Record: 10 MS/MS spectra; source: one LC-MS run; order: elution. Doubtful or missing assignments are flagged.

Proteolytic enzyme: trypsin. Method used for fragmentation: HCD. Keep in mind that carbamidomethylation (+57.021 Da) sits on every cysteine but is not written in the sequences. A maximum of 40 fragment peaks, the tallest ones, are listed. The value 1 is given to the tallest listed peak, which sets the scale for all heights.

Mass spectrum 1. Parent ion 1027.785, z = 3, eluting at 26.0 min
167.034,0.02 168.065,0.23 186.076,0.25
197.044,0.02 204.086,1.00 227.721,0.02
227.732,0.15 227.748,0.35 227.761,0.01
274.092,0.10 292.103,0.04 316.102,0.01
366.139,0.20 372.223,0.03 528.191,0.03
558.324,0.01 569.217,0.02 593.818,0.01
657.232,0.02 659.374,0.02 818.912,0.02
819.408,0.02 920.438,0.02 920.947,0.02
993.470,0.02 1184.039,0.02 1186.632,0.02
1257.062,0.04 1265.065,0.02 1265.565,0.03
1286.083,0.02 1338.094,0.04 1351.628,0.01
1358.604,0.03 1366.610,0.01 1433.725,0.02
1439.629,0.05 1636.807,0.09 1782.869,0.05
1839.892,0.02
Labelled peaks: y4 at 372.22, y6 at 558.32, y7 at 659.37, HexNAc-2H2O at 168.07, HexNAc-H2O at 186.08, HexNAc at 204.09, HexHexNAc at 366.14, Hex2HexNAc at 528.19, Y1 2+ at 818.91, Y2 2+ at 920.44, Y2+Fuc 2+ at 993.47, Y0 at 1433.73, Y1 at 1636.81, Y1+Fuc at 1782.87, Y2 at 1839.89, Y1 2+ M+1 at 819.41, Y2 2+ M+1 at 920.95
Sequences that fit:
1. YTADPNITSVGPAK carrying about 1648 Da of N-glycan of unsettled composition | 90%
Observed mass: 3080.333 Da

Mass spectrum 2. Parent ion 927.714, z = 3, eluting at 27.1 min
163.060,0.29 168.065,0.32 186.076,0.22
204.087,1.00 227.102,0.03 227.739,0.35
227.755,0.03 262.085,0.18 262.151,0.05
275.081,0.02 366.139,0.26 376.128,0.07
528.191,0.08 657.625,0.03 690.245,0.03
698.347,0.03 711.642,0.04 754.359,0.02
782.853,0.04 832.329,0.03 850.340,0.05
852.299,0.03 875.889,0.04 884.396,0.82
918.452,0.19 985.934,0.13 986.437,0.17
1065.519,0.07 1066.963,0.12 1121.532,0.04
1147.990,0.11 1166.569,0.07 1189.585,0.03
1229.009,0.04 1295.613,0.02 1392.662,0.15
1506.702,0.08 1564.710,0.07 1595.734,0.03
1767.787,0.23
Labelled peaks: y2 at 262.15, y10 at 1189.59, b2 at 262.09, b3 at 376.13, b7 at 850.34, y6-NH3 at 698.35, b7-H2O at 832.33, HexNAc-2H2O at 168.07, HexNAc-H2O at 186.08, HexNAc at 204.09, HexHexNAc at 366.14, Hex2HexNAc at 528.19, Y2 3+ at 657.63, Y3 3+ at 711.64, Y0 2+ at 782.85, Y1 2+ at 884.40, Y2 2+ at 985.93, Y3 2+ at 1066.96, Y4 2+ at 1147.99, Y5 2+ at 1229.01, Y0 at 1564.71, Y1 at 1767.79, int. PE at 227.10, int. CN at 275.08, Y2 2+ M+1 at 986.44
Sequences that fit:
1. TCNPETFPLN[Glycan:HexNAc2Hex5]ESR | 90%
Calculated mass: 2780.1216 Da
Share of listed intensity explained: 74%
Observed mass: 2780.120 Da

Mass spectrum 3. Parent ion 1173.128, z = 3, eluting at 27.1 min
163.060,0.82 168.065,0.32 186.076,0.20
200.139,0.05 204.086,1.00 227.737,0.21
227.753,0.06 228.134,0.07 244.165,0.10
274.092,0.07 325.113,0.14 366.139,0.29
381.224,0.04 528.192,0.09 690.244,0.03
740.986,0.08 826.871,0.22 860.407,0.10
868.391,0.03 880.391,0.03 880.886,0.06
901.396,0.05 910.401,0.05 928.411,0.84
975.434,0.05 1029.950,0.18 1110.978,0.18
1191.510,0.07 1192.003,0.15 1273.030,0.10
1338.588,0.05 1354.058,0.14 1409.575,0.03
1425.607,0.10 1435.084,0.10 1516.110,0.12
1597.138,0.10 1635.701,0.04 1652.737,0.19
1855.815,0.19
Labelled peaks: y2 at 244.17, y3 at 381.22, y7 at 860.41, y8 at 975.43, y10 at 1191.51, y11 at 1338.59, y12 at 1425.61, b2 at 228.13, b12 at 1409.58, a2 at 200.14, HexNAc-2H2O at 168.07, HexNAc-H2O at 186.08, HexNAc at 204.09, HexHexNAc at 366.14, Hex2HexNAc at 528.19, Y3 3+ at 740.99, Y0 2+ at 826.87, Y1 2+ at 928.41, Y2 2+ at 1029.95, Y3 2+ at 1110.98, Y4 2+ at 1192.00, Y5 2+ at 1273.03, Y0 at 1652.74, Y1 at 1855.82
Sequences that fit:
1. NLSFSEDGYQMHPK plus an N-glycan near 1865 Da; its composition is open | 90%
Observed mass: 3516.362 Da

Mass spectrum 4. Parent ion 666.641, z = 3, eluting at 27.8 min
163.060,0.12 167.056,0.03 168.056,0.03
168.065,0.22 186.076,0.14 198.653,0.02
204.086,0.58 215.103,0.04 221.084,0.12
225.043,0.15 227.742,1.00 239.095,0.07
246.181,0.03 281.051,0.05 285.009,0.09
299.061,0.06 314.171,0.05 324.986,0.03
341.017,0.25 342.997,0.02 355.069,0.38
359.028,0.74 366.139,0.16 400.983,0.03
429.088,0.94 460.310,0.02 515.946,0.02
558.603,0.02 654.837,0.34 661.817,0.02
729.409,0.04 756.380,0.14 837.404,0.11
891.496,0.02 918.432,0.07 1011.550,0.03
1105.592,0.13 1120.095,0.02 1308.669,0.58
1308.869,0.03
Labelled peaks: y2 at 246.18, y4 at 460.31, y8 at 891.50, b2 at 215.10, b3 at 314.17, HexNAc-2H2O at 168.07, HexNAc-H2O at 186.08, HexNAc at 204.09, HexHexNAc at 366.14, Y3 3+ at 558.60, Y1 2+ at 654.84, Y2 2+ at 756.38, Y3 2+ at 837.40, Y4 2+ at 918.43, Y0 at 1105.59, Y1 at 1308.67
Sequences that fit:
1. VDVMN[Glycan:HexNAc2Hex3]STLVK | 90%
Calculated mass: 1996.9021 Da
Share of listed intensity explained: 38%
Observed mass: 1996.901 Da

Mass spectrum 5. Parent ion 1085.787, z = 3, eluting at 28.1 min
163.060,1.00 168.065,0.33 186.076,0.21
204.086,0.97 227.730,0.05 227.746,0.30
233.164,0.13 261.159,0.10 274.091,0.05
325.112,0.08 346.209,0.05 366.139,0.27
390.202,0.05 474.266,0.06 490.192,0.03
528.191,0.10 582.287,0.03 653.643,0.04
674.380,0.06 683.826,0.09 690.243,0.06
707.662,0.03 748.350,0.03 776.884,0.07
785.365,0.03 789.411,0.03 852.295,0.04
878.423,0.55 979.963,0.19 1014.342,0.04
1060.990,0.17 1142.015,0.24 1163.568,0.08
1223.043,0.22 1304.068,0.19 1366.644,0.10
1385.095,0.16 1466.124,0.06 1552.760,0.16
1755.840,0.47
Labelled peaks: y3 at 346.21, y4 at 474.27, y6 at 674.38, y7 at 789.41, y10 at 1163.57, y10 2+ at 582.29, b2 at 261.16, b3 at 390.20, a2 at 233.16, HexNAc-2H2O at 168.07, HexNAc-H2O at 186.08, HexNAc at 204.09, HexHexNAc at 366.14, Hex2HexNAc at 528.19, Y2 3+ at 653.64, Y3 3+ at 707.66, Y0 2+ at 776.88, Y1 2+ at 878.42, Y2 2+ at 979.96, Y3 2+ at 1060.99, Y4 2+ at 1142.02, Y5 2+ at 1223.04, Y0 at 1552.76, Y1 at 1755.84, int. PYND at 490.19
Sequences that fit:
1. FLEPYNDSIQAQK plus an N-glycan near 1703 Da; its composition is open | 90%
Observed mass: 3254.339 Da

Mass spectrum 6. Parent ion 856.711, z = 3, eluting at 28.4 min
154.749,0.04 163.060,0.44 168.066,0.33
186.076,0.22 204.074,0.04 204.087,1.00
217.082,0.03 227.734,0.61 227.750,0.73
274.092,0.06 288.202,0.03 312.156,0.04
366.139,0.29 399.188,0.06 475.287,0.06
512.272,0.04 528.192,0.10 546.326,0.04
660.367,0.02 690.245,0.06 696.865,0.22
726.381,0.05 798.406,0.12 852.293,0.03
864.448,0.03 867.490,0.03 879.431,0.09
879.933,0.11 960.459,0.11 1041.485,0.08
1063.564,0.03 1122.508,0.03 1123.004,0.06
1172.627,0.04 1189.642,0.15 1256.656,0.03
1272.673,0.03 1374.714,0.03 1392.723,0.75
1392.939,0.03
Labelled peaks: y4 at 475.29, y5 at 546.33, y6 at 660.37, b2 at 217.08, b3-H2O at 312.16, b4-H2O at 399.19, b5-H2O at 512.27, b8-H2O at 798.41, HexNAc-2H2O at 168.07, HexNAc-H2O at 186.08, HexNAc at 204.09, HexHexNAc at 366.14, Hex2HexNAc at 528.19, Y1 2+ at 696.87, Y3 2+ at 879.43, Y4 2+ at 960.46, Y5 2+ at 1041.49, Y0 at 1189.64, Y1 at 1392.72, Y3 2+ M+1 at 879.93
Sequences that fit:
1. DTLSIN[Glycan:HexNAc2Hex6]ATNIK | 90%
Calculated mass: 2567.1107 Da
Share of listed intensity explained: 62%
Observed mass: 2567.111 Da

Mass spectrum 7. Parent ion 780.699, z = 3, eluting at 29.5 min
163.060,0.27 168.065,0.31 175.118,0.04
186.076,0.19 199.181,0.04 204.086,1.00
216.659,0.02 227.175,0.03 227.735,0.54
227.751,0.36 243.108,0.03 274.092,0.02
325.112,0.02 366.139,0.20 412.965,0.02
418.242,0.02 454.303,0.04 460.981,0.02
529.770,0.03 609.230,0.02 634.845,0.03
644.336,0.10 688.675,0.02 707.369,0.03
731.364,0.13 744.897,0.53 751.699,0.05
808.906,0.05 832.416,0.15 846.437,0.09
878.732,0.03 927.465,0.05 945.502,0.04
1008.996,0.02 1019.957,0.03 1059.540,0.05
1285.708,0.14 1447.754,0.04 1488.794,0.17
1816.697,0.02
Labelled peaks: y1 at 175.12, y4 at 418.24, y6 at 644.34, y7 at 731.36, y8 at 832.42, y9 at 945.50, y10 at 1059.54, b2 at 227.18, b4 at 454.30, a2 at 199.18, HexNAc-2H2O at 168.07, HexNAc-H2O at 186.08, HexNAc at 204.09, HexHexNAc at 366.14, Y1 2+ at 744.90, Y2 2+ at 846.44, Y3 2+ at 927.47, Y0 at 1285.71, Y1 at 1488.79
Sequences that fit:
1. LLN[Glycan:HexNAc2Hex4]LTSPEATAR | 90%
Calculated mass: 2339.0738 Da
Share of listed intensity explained: 66%
Observed mass: 2339.075 Da

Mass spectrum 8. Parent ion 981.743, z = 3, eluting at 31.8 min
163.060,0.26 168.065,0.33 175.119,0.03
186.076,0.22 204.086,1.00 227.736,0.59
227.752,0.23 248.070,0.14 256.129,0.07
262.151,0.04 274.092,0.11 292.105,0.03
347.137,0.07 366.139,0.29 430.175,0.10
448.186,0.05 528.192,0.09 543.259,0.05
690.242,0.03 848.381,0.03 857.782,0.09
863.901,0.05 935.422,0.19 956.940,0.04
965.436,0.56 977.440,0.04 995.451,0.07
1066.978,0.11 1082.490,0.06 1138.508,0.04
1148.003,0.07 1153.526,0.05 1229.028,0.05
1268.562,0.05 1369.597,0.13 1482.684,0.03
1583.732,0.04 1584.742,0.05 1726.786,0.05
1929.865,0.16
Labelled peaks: y1 at 175.12, y2 at 262.15, b2 at 248.07, b3 at 347.14, b4 at 448.19, b8 at 848.38, b9 at 995.45, b4-H2O at 430.18, b5-H2O at 543.26, b9-H2O at 977.44, HexNAc-2H2O at 168.07, HexNAc-H2O at 186.08, HexNAc at 204.09, HexHexNAc at 366.14, Hex2HexNAc at 528.19, Y0 2+ at 863.90, Y1 2+ at 965.44, Y2 2+ at 1066.98, Y3 2+ at 1148.00, Y4 2+ at 1229.03, Y0 at 1726.79, Y1 at 1929.87
Sequences that fit:
1. SCVTITDAFPQNMSR plus an N-glycan near 1216 Da; its composition is open | 90%
Observed mass: 2942.207 Da

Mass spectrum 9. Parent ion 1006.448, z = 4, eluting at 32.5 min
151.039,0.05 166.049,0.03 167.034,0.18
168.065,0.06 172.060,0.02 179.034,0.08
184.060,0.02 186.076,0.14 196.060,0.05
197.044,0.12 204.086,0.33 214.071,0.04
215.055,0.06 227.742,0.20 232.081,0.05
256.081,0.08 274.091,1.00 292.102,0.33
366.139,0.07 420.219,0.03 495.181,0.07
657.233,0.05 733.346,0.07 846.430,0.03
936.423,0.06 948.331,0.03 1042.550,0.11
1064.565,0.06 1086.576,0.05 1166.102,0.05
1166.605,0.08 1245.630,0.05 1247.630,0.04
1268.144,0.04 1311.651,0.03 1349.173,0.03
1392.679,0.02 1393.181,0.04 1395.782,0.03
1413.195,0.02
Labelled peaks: nothing assigned
Sequences that fit: none found
Observed mass: 4021.763 Da

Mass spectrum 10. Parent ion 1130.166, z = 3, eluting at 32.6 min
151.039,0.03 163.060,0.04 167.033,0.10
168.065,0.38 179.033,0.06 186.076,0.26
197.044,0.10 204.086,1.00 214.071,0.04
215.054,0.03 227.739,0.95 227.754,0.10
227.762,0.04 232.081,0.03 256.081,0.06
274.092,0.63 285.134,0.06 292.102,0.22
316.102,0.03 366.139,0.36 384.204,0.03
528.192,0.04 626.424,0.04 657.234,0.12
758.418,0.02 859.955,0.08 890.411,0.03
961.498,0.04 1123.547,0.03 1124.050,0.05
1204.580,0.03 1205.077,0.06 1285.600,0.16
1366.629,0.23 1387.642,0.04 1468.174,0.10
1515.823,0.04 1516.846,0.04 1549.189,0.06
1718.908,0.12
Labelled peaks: y6 at 626.42, b2 at 285.13, b3 at 384.20, b7 at 890.41, HexNAc-2H2O at 168.07, HexNAc-H2O at 186.08, HexNAc at 204.09, NeuAc-H2O at 274.09, NeuAc at 292.10, HexHexNAc at 366.14, Hex2HexNAc at 528.19, HexHexNAcNeuAc at 657.23, Y0 2+ at 758.42, Y1 2+ at 859.96, Y2 2+ at 961.50, Y4 2+ at 1123.55, Y5 2+ at 1204.58, Y0 at 1515.82, Y1 at 1718.91, Y4 2+ M+1 at 1124.05, Y5 2+ M+1 at 1205.08
Sequences that fit:
1. FHVNYTQPLVAVK with an N-glycan of about 1873 Da, composition not settled | 90%
Observed mass: 3387.476 Da